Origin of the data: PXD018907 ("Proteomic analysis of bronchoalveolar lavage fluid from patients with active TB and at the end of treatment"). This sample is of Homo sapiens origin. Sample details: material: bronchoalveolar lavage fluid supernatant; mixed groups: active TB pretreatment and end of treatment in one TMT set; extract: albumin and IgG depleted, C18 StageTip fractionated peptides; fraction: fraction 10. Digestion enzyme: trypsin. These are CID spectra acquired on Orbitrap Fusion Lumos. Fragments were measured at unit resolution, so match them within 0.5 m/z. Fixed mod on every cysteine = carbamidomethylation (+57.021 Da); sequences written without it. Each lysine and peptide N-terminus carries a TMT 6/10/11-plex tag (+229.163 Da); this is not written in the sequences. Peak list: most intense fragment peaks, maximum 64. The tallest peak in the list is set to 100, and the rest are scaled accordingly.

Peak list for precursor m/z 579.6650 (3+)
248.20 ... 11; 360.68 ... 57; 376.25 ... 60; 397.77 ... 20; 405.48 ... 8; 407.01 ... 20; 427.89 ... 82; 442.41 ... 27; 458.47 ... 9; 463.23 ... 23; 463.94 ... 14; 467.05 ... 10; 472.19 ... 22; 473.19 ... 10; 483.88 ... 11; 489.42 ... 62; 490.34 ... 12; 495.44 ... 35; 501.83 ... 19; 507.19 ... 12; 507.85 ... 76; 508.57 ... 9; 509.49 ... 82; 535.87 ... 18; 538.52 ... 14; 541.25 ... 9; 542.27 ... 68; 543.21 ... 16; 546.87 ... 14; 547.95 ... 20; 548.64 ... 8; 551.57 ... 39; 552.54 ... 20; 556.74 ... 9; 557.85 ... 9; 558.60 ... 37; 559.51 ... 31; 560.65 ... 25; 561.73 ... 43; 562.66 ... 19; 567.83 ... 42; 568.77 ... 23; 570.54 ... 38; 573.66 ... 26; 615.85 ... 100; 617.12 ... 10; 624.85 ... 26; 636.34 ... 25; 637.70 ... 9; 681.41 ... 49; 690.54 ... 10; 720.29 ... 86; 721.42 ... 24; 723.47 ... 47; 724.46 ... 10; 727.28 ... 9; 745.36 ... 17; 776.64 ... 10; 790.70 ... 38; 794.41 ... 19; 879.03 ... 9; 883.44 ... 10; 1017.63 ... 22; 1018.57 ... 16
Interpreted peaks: 376.25 -> y1; 489.42 -> y2; 636.34 -> y3; 723.47 -> y4; 794.41 -> y5; 407.01 -> b6²⁺; 507.85 -> b8²⁺; 551.57 -> b9²⁺; 624.85 -> b10²⁺; 681.41 -> b11²⁺; 397.77 -> y5²⁺ or b6-H2O²⁺; 463.23 -> y6²⁺ or b7-H2O²⁺; 472.19 -> b7²⁺ or y2-NH3; 490.34 -> y2+i; 724.46 -> y4+i
Interpretation: ASHVSTMASFLK
How sure: 99%
Close rivals: -
Mods: only the fixed ones; Chemical formula: C72[13C]8H131N17[15N]2O21S; Calculated monoisotopic mass: 1735.9697 Da; Mass error: +2.0 ppm; Intensity explained: 29%; Backbone bonds with an ion: 6 of 11; Source protein: Drebrin-like protein (DBNL, Q9UJU6); Protein positions: 98-109; Neutral mass: 1735.973 Da; Order not shown by the fragments: A1-T6